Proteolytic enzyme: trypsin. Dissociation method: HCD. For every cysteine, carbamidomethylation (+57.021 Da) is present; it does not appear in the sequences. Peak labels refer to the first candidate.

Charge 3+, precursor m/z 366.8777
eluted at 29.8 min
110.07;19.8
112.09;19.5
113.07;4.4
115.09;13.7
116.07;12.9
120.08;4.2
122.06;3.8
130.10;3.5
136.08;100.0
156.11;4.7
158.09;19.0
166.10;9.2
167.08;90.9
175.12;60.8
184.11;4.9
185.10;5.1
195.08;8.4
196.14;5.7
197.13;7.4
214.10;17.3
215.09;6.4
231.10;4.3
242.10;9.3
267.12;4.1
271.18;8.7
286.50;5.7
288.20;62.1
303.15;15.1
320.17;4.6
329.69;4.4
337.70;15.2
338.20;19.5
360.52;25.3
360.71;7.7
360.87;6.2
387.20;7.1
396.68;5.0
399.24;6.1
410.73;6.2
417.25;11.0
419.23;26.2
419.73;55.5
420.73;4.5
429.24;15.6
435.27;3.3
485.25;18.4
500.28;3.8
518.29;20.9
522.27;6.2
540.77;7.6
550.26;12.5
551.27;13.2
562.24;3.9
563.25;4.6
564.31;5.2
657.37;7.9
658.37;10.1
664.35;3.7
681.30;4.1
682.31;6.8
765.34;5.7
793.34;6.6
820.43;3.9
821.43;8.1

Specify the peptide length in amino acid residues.
8 residues in total.

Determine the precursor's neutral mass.
The m/z less the proton mass (1.00728), all multiplied by 3, is 1097.611 Da.

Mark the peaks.
288.20 y2; 175.12 y1; 110.07 immonium H; 112.09 immonium R-17; 158.09 y1-17; 429.24 y6(2+); 271.18 y2-17; 360.71 y5(2+); 360.87 prec-18(3+); 286.50 y6(3+); 564.31 y4; 420.73 y6-17(2+); 120.08 immonium F; 664.35 b5; 435.27 y3

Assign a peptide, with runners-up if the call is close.
QLHREFLR (0.99)